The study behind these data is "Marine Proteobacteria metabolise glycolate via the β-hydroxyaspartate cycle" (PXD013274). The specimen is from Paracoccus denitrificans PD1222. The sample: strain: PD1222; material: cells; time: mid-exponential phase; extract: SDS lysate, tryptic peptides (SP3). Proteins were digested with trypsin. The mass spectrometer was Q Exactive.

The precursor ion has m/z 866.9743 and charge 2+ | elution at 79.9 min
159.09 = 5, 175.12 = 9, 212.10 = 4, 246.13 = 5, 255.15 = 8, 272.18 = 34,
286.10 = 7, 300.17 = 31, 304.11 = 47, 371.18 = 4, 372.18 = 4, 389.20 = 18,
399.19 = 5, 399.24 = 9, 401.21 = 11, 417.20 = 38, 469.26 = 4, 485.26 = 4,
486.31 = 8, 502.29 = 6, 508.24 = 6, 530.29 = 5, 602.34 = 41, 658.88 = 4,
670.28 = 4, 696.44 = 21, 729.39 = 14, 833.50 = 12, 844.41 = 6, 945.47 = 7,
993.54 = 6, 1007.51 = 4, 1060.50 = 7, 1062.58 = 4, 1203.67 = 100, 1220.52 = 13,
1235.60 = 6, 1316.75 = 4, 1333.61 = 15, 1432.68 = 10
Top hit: TSDLIPLC(+57.02)HPLPITR
ID confidence: 0.99
Formula: C77H129N21O22S
Monoisotopic mass: 1731.9342 Da
Protein match: Cyclic pyranopterin monophosphate synthase (moaC, A1B3Y8)
Protein positions: 67-81
Order taken from the database: T1-D3, P6-L7, P10-L11, P12-I13
Ions assigned:
ion	m/z
y1	175.12
b3-H2O	286.10
b3	304.11
int(PLC(+57.02))	371.18
a4	389.20
b4-H2O	399.19
b4	417.20
y4	486.31
a5	502.29
int(PLC(+57.02)H)	508.24
b5	530.29
y10 2+	602.34
y11 2+	658.88
y6	696.44
b13 2+	729.39
y7	833.50
y8	993.54
y10	1203.67
y11	1316.75